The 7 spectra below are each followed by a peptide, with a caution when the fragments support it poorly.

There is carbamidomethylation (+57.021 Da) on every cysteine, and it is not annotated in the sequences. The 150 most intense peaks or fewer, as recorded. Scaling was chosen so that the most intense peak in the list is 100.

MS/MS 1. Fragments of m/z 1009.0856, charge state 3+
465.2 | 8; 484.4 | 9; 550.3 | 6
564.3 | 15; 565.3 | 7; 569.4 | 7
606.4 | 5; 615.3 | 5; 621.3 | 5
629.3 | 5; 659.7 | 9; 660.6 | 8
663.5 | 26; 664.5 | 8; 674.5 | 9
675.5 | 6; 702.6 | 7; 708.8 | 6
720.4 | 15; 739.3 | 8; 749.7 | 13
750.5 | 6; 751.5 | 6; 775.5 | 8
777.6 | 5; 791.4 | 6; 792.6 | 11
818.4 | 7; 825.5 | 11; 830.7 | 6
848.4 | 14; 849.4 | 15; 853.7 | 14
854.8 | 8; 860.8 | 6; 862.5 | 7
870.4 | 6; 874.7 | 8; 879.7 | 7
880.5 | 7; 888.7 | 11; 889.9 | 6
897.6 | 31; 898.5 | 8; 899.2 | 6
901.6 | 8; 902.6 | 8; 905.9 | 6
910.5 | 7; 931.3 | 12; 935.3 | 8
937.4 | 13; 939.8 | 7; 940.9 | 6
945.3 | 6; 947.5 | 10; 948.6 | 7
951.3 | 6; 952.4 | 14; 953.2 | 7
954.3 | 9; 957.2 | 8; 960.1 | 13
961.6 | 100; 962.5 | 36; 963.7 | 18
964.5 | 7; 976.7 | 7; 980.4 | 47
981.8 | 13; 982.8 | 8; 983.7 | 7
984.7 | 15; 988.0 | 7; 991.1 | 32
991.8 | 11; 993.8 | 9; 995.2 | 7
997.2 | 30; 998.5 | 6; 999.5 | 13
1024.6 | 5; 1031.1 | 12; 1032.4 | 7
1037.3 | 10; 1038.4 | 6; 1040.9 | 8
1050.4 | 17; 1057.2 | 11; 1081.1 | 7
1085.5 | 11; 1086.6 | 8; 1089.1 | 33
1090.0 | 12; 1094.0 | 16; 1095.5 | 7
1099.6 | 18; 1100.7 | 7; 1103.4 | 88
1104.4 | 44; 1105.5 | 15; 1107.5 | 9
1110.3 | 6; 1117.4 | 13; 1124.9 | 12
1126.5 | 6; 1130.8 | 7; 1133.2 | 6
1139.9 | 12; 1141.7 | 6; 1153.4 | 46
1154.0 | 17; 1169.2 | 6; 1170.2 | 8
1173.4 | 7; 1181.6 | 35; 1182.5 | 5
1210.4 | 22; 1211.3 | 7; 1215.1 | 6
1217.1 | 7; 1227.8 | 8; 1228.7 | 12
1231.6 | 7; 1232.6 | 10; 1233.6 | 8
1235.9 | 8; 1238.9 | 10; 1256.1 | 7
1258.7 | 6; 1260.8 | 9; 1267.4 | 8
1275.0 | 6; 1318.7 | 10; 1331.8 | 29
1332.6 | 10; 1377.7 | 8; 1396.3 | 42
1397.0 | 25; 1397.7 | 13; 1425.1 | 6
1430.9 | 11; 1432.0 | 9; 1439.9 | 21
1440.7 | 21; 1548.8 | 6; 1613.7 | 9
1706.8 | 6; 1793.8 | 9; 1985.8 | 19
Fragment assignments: none made
Best match: no peptide assigned

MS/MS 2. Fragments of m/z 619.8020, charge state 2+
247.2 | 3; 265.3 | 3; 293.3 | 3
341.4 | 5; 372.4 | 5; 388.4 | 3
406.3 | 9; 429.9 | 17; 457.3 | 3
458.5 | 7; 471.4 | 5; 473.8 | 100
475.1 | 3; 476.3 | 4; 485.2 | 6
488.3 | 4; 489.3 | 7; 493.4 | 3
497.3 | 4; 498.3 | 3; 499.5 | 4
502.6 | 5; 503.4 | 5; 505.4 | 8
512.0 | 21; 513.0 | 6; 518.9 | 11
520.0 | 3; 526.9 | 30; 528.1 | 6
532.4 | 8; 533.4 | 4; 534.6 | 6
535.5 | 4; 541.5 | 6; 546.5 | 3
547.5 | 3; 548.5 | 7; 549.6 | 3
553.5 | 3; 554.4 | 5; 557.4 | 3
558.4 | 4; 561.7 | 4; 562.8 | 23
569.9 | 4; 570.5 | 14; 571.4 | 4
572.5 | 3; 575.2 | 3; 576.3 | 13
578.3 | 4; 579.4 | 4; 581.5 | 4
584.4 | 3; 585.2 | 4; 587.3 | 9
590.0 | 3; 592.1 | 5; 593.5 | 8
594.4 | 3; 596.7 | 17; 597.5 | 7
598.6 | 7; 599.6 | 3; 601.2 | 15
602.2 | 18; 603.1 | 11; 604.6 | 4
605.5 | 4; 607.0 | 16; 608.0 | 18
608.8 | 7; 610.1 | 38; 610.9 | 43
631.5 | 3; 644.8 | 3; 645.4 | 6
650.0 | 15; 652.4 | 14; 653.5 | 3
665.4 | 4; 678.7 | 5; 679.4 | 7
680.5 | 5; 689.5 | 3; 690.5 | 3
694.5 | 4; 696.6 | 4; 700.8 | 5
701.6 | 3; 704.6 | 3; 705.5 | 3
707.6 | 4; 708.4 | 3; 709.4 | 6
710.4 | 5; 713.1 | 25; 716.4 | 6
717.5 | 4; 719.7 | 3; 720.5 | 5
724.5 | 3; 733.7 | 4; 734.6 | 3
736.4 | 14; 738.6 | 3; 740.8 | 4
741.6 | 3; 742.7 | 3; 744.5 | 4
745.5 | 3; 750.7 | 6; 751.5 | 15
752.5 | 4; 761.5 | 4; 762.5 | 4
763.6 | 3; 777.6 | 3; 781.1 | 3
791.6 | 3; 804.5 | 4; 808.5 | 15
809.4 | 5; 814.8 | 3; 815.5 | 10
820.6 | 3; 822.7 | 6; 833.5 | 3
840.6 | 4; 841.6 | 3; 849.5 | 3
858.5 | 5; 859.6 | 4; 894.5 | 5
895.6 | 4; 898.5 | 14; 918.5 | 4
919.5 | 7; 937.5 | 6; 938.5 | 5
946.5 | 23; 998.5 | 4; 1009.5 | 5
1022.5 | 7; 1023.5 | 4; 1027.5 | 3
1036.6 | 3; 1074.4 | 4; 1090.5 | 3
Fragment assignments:
b4 488.3
y4 489.3
y9 2+ 562.8
b5 587.3
parent-H2O 2+ 610.9
y5 652.4
y5 13C 653.5
y6 751.5
y6 13C 752.5
y7 898.5
y8 1027.5
Best match: NPEFVYDINK
Estimated confidence: 25%
Lower-ranked matches: EYPLCAVQMK 15%
More than one peptide fits the precursor and some of the fragments.

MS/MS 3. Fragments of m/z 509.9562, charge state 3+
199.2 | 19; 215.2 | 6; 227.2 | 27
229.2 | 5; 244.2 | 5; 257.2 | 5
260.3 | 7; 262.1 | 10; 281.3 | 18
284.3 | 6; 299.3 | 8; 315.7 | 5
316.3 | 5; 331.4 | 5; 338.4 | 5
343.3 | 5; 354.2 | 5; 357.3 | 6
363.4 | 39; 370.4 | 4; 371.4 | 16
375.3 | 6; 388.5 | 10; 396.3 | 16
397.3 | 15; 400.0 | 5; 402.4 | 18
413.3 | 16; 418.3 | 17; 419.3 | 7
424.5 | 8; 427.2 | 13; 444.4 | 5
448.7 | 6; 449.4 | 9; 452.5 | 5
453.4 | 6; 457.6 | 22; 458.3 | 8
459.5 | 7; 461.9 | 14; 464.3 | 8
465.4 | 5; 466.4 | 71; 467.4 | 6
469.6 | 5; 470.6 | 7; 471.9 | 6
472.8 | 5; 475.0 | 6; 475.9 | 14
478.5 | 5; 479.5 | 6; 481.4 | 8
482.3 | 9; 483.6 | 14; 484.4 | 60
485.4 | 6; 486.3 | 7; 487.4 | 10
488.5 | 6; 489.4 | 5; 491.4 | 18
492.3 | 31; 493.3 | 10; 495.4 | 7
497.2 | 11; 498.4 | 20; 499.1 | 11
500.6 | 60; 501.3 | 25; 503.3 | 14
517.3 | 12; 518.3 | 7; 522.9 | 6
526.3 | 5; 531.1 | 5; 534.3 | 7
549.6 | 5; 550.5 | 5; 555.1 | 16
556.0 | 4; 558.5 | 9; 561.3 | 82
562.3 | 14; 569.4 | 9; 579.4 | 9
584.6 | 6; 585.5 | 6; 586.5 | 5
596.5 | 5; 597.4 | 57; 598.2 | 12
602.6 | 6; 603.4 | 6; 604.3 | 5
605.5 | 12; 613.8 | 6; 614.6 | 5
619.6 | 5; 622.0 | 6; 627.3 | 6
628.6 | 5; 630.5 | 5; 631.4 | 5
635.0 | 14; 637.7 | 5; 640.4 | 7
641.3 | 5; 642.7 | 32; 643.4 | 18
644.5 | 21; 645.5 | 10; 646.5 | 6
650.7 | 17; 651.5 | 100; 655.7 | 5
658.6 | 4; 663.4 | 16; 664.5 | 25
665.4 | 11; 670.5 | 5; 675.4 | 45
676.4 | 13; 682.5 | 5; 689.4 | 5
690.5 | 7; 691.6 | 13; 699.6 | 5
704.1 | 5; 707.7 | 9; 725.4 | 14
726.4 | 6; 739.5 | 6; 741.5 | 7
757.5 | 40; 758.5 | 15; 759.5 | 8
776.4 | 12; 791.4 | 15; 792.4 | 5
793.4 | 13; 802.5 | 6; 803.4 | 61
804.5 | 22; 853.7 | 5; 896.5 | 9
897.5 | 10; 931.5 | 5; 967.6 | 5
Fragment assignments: none made
Best match: none found

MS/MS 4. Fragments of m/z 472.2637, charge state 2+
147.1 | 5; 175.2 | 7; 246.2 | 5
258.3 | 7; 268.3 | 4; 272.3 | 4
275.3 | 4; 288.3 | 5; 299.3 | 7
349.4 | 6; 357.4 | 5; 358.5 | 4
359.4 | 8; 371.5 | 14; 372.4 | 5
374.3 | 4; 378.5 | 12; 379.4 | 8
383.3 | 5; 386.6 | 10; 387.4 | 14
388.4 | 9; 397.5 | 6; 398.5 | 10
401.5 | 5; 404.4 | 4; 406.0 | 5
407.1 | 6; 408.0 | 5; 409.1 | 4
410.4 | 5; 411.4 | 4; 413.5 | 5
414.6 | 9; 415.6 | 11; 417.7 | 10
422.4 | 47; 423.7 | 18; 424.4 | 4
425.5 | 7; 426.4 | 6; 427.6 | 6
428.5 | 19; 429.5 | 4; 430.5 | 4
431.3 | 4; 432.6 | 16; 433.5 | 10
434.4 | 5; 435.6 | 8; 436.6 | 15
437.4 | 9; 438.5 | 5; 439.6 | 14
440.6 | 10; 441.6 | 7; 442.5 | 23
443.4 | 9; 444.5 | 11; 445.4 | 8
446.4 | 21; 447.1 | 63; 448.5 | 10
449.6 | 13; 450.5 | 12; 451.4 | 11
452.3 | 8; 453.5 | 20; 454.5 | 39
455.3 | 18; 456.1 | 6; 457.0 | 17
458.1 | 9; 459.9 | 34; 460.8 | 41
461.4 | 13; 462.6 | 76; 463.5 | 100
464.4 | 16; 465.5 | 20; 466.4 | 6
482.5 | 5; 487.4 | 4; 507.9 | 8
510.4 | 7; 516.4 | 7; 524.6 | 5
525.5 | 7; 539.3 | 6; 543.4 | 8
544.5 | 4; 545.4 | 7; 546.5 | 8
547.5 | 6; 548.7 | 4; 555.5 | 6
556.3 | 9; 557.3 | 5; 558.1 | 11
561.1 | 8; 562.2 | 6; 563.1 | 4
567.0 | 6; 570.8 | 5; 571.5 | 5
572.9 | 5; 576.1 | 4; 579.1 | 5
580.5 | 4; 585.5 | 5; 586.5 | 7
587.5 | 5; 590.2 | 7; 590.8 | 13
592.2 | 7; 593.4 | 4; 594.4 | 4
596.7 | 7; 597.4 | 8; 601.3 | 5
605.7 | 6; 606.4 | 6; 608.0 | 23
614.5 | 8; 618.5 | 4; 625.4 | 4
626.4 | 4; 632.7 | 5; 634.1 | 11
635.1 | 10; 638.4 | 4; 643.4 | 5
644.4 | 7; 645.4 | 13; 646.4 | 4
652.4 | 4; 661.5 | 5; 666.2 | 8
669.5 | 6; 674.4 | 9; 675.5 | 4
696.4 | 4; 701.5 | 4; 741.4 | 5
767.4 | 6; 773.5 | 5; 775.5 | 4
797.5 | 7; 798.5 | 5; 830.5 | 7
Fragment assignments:
y1 147.1
y6 2+ 387.4
parent-H2O 2+ 463.5
b5 556.3
y5 645.4
y5 13C 646.4
b6 669.5
b7 797.5
b7 13C 798.5
Best match: LGQEQIQK
Estimated confidence: 85%
Molecular formula: C40H70N12O14
Order taken from the database: L1-G2, E4-Q5

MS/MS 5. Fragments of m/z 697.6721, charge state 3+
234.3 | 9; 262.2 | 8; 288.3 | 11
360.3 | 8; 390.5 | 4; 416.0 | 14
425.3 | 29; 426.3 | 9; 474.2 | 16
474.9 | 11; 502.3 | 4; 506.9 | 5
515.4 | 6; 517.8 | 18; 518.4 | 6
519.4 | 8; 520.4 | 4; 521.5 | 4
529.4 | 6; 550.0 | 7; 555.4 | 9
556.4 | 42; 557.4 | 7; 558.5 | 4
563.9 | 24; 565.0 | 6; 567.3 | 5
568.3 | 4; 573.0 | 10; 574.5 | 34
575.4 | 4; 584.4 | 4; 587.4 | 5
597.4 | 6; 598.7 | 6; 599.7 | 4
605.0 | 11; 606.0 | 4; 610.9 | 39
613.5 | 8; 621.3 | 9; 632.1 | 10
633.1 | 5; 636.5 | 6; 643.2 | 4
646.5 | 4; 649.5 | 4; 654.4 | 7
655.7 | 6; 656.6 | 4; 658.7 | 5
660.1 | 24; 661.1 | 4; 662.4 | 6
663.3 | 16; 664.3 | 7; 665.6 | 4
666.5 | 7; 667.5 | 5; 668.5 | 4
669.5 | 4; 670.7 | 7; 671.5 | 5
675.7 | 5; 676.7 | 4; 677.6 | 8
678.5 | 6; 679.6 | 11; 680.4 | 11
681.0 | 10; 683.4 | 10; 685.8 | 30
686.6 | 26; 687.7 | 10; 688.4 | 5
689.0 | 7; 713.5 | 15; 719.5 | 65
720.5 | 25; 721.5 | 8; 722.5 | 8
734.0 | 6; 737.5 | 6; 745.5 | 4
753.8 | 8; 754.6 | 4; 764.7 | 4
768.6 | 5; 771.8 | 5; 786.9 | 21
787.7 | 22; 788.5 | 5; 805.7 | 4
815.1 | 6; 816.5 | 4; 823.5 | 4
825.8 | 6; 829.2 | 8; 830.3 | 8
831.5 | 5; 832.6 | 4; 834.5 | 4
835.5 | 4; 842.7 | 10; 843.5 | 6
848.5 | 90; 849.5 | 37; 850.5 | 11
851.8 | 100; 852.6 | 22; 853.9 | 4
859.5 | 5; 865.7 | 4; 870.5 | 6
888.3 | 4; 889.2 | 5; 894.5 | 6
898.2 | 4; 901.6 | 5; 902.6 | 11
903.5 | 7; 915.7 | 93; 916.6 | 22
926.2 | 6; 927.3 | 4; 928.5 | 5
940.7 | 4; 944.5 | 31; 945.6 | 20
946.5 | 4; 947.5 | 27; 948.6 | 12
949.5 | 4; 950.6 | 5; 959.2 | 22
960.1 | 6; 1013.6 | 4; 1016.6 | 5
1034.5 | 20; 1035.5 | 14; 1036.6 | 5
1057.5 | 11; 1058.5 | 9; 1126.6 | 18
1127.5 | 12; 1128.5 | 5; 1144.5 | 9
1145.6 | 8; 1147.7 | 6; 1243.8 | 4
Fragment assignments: none made
Best match: no peptide assigned

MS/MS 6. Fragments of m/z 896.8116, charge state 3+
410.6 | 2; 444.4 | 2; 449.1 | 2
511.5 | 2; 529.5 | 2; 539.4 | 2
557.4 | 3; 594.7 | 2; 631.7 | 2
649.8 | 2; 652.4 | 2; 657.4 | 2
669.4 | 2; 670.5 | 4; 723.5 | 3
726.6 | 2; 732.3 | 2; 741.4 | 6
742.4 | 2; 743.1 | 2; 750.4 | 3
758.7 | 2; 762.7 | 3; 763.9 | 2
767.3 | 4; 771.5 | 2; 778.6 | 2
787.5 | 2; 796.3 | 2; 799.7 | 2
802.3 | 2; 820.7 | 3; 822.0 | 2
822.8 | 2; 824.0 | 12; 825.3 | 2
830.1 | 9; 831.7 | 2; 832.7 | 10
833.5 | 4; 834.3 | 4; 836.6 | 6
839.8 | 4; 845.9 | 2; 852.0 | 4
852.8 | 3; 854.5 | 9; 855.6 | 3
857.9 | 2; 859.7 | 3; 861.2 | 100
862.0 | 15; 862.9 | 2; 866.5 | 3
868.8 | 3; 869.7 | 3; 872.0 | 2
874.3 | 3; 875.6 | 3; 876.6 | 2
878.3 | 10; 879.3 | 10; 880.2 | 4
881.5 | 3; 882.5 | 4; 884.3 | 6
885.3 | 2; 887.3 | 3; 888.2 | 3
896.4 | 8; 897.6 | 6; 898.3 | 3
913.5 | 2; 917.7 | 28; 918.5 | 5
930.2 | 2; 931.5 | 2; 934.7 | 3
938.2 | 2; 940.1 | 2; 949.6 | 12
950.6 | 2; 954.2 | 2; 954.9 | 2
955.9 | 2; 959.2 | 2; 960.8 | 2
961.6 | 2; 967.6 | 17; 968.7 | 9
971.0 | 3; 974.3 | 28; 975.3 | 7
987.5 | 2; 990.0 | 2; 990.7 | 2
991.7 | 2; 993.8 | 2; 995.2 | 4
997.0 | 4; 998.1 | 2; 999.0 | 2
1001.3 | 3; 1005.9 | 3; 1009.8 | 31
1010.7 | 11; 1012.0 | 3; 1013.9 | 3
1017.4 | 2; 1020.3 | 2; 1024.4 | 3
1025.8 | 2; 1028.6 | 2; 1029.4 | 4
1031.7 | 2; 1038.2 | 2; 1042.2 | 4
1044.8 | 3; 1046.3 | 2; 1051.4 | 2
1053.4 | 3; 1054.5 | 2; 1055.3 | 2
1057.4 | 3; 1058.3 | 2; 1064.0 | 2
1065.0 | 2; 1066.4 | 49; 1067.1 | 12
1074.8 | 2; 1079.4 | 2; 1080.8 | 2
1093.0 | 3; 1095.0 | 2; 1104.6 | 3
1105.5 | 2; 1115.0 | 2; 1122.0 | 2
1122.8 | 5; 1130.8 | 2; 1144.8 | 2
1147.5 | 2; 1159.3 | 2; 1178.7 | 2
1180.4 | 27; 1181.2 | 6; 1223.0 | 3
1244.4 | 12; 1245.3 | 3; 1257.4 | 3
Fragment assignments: none made
Best match: unassigned

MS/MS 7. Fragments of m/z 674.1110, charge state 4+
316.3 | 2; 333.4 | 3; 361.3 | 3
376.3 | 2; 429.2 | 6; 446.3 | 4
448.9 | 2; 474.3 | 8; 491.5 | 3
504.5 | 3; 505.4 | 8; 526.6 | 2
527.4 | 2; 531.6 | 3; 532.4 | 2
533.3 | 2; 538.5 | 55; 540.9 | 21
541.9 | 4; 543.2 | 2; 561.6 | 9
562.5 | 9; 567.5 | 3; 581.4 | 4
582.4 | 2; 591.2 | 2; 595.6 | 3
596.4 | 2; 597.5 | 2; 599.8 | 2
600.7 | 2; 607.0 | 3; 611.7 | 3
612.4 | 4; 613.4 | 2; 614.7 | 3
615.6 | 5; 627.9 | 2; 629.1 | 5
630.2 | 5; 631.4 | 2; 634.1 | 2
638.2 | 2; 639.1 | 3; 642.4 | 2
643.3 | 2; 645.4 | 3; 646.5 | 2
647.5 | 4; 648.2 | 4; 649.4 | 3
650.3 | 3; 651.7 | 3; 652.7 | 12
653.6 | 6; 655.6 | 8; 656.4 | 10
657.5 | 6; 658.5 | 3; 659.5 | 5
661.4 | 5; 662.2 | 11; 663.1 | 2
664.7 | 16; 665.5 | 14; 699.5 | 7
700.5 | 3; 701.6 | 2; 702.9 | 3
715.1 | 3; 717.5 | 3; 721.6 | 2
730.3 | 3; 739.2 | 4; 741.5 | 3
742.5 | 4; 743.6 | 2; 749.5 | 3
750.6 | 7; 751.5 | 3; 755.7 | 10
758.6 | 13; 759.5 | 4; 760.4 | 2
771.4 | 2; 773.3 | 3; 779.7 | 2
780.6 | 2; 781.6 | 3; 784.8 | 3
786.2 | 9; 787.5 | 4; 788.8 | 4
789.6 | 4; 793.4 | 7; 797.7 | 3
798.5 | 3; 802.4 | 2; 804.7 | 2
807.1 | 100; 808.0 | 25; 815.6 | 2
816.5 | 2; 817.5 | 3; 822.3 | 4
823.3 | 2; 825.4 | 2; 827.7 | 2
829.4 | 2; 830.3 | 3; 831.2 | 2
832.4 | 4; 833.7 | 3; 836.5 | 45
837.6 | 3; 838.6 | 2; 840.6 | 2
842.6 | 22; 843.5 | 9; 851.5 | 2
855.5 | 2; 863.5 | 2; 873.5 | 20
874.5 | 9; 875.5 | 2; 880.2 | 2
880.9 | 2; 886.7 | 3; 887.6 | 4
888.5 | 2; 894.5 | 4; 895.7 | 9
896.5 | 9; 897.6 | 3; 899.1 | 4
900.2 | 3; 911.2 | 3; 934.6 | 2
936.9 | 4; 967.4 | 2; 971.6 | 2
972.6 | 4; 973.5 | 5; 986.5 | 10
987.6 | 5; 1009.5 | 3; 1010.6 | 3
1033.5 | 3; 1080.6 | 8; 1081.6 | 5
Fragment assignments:
b10 2+ 562.5
b7 749.5
b13 2+ 755.7
y6 758.6
y6 13C 759.5
y13 2+ 786.2
y14 2+ 842.6
b8 863.5
y8 986.5
y8 13C 987.6
b9 1010.6
Best match: SLGLKSYNFIAWEPTEVEVEILR
Estimated confidence: 45%

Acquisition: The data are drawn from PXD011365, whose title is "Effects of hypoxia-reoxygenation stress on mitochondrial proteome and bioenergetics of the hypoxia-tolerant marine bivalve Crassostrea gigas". The sample derives from Magallana gigas. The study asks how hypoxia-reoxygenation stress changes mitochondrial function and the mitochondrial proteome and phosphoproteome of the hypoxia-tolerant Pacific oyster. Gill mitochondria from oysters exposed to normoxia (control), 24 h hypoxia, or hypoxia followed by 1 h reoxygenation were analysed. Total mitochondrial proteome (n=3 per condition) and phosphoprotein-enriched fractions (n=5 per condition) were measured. Enzymatic digestion was performed using trypsin. MS2 resolution: low (0.5 m/z tolerance).